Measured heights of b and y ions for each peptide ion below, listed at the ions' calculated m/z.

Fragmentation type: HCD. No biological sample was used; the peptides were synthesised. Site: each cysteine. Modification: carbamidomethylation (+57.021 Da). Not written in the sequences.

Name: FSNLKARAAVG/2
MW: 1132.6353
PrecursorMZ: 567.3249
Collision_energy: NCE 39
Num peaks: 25
175.108 10 y2
235.108 19 b2
246.145 1 y3
317.182 1 y4
331.187 1 b6++
336.711 7 y7++
349.151 21 b3
393.253 8 y8++
409.238 8 b7++
444.756 4 b8++
450.275 11 y9++
462.235 3 b4
473.283 14 y5
480.275 10 b9++
493.791 24 y10++
529.809 1 b10++
544.320 74 y6
661.367 1 b6
672.415 100 y7
785.499 38 y8
817.468 1 b7
888.505 1 b8
899.542 30 y9
959.542 5 b9
986.574 15 y10

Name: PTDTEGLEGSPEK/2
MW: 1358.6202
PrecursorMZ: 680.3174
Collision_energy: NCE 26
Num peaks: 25
147.113 14 y1
199.108 56 b2
276.155 5 y2
314.135 41 b3
373.208 57 y3
415.182 25 b4
460.240 11 y4
517.262 46 y5
523.754 1 y10++
544.225 40 b5
581.267 1 y11++
601.246 7 b6
631.791 6 y12++
646.304 41 y6
714.330 13 b7
759.388 15 y7
816.410 94 y8
843.373 17 b8
900.395 5 b9
945.452 41 y9
987.427 15 b10
1046.500 41 y10
1161.527 100 y11
1213.522 7 b12
1262.575 62 y12

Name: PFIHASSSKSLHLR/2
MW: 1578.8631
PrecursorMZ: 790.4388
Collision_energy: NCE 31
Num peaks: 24
175.119 31 y1
245.128 72 b2
288.203 8 y2
358.213 22 b3
425.262 7 y3
495.271 31 b4
543.307 6 y10++
566.309 31 b5
611.836 100 y11++
625.378 15 y5
653.341 10 b6
668.378 54 y12++
740.373 6 b7
741.912 21 y13++
753.473 8 y6
827.405 4 b8
840.505 14 y7
927.537 24 y8
1014.569 95 y9
1085.606 94 y10
1222.665 59 y11
1292.675 5 b12
1335.749 11 y12
1405.759 9 b13

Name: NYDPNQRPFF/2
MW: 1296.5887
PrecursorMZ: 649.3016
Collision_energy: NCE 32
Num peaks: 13
166.086 6 y1
278.114 16 b2
313.155 2 y2
393.140 11 b3
410.207 4 y3
453.235 14 y7++
493.228 2 b8++
566.309 4 y4
694.367 5 y5
732.295 1 b6
808.410 10 y6
905.463 100 y7
1020.490 19 y8

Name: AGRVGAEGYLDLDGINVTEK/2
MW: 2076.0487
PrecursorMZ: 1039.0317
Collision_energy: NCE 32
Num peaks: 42
147.113 27 y1
276.155 28 y2
285.167 14 b3
377.203 85 y3
384.235 7 b4
441.257 6 b5
476.271 26 y4
512.294 8 b6
545.270 15 b11++
590.314 49 y5
601.812 4 b12++
641.337 34 b7
659.325 12 b13++
687.836 30 b14++
698.358 7 b8
703.398 2 y6
744.378 10 b15++
760.420 54 y7
801.400 18 b16++
850.934 19 b17++
861.421 19 b9
875.447 15 y8
901.458 5 b18++
965.979 4 b19++
974.505 31 b10
975.002 3 y18++
988.531 26 y9
1089.532 93 b11
1103.558 7 y10
1202.616 25 b12
1216.642 4 y11
1317.643 100 b13
1374.665 49 b14
1436.727 8 y13
1487.749 48 b15
1565.769 3 y14
1601.792 34 b16
1693.828 3 y16
1700.860 24 b17
1801.908 8 b18
1930.950 8 b19
1948.997 3 y18

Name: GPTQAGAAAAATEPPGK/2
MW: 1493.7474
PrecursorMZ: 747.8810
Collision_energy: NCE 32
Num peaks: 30
147.113 1 y1
155.081 7 b2
204.134 1 y2
256.129 8 b3
301.187 9 y3
384.188 8 b4
398.240 100 y4
455.225 9 b5
512.246 2 b6
527.282 5 y5
556.291 1 y13++
583.283 4 b7
620.320 1 y14++
628.330 6 y6
654.321 4 b8
699.367 9 y7
719.370 1 y16++
725.358 3 b9
770.404 12 y8
796.395 3 b10
841.441 16 y9
867.432 2 b11
912.479 18 y10
968.480 1 b12
983.516 8 y11
1040.537 33 y12
1097.522 3 b13
1111.574 19 y13
1239.633 3 y14
1340.680 3 y15

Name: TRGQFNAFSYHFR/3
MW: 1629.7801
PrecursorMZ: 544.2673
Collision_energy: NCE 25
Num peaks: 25
175.119 6 y1
230.127 6 y3++
258.156 2 b2
311.658 9 y4++
322.187 16 y2
352.677 22 b6++
355.174 22 y5++
388.196 33 b7++
428.709 29 y6++
443.236 14 b4
459.246 27 y3
464.227 8 y7++
505.246 9 b9++
590.305 16 b5
622.310 28 y4
655.307 9 b11++
687.323 6 y11++
704.347 29 b6
709.342 100 y5
775.385 73 b7
856.410 52 y6
922.453 11 b8
927.447 16 y7
1009.485 6 b9
1172.548 3 b10

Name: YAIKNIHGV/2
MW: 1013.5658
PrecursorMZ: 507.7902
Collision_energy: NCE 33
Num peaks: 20
118.086 4 y1
175.108 16 y2
235.108 100 b2
312.167 85 y3
334.198 18 y6++
348.192 8 b3
390.740 39 y7++
420.740 24 b7++
425.251 14 y4
426.259 51 y8++
449.251 14 b8++
476.287 5 b4
539.294 48 y5
590.330 17 b5
667.389 100 y6
703.414 26 b6
780.473 59 y7
840.473 5 b7
851.510 26 y8
897.494 1 b8

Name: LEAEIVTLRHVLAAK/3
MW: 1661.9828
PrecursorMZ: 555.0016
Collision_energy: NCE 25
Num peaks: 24
147.113 3 y1
218.150 1 y2
243.134 24 b2
289.187 1 y3
314.171 3 b3
397.753 1 y7++
402.271 1 y4
443.214 2 b4
454.295 1 y8++
501.340 1 y5
504.819 2 y9++
554.353 6 y10++
610.896 9 y11++
631.367 1 b11++
638.398 2 y6
655.366 4 b6
675.417 13 y12++
710.935 100 y13++
723.427 1 b13++
758.946 1 b14++
775.457 27 y14++
1008.631 1 y9
1107.700 1 y10
1261.726 1 b11

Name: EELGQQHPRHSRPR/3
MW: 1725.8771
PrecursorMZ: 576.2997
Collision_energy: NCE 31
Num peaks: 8
259.092 53 b2
453.262 46 y7++
521.792 22 y8++
585.821 28 y9++
649.850 16 y10++
678.361 100 y11++
734.903 85 y12++
799.425 6 y13++

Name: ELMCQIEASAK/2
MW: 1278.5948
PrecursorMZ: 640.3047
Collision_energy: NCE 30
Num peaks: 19
147.113 10 y1
218.150 13 y2
243.134 61 b2
305.182 25 y3
373.706 1 y7++
374.174 7 b3
376.219 35 y4
453.721 37 y8++
505.262 54 y5
519.241 32 y9++
534.205 2 b4
575.783 2 y10++
618.346 57 y6
662.264 4 b5
746.404 59 y7
775.348 1 b6
906.435 100 y8
1037.475 60 y9
1150.559 2 y10

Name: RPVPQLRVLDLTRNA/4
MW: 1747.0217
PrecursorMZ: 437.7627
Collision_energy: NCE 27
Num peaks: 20
231.127 2 y4++
254.161 22 b2
287.669 2 y5++
353.230 32 b3
360.199 11 y3
424.267 8 b7++
461.247 43 y4
465.940 12 y12+++
473.801 11 b8++
515.651 5 b13+++
529.309 4 y9++
530.343 7 b9++
553.665 11 b14+++
574.331 12 y5
578.341 4 b5
585.851 20 y10++
587.856 100 b10++
644.398 12 b11++
649.881 13 y11++
698.407 6 y12++